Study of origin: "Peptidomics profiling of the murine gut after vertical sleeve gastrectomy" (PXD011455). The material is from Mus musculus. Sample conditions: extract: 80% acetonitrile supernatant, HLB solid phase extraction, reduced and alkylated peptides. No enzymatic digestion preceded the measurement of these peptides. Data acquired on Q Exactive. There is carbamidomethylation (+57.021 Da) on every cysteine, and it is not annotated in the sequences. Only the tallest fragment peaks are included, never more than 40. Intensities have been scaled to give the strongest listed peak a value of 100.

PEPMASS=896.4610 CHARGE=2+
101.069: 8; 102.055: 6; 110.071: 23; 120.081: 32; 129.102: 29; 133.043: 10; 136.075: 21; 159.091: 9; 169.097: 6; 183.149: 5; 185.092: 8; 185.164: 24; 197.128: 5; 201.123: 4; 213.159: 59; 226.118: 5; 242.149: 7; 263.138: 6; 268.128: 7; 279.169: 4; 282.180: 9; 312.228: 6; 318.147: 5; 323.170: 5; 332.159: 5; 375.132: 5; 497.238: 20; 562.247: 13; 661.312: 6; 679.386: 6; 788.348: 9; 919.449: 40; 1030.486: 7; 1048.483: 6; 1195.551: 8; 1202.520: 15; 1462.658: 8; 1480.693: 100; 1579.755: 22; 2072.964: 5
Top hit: IVVPSTFEPNKEGDFL, strong
Elemental formula: C83H126N18O26; Mass error: -0.9 ppm; Explained intensity: 59%; Backbone bonds with an ion: 6 of 15; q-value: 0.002; Source protein: Calpain-1 catalytic subunit (Capn1, O35350); Residues: 494-509; Organism: Mus musculus; Order not fixed by the main ion series: I1-V2, P4-T6, P9-D14, F15-L16
Peaks accounted for: 102.055 [Imm-E]; 120.081 [Imm-F]; 185.092 [int. PS]; 185.164 [a2]; 197.128 [int. VP]; 213.159 [b2]; 279.169 [y2]; 312.228 [b3]; 562.247 [y5-H2O]; 919.449 [y8]; 1030.486 [y9-H2O]; 1048.483 [y9]; 1195.551 [y10]; 1480.693 [y13]; 1579.755 [y14]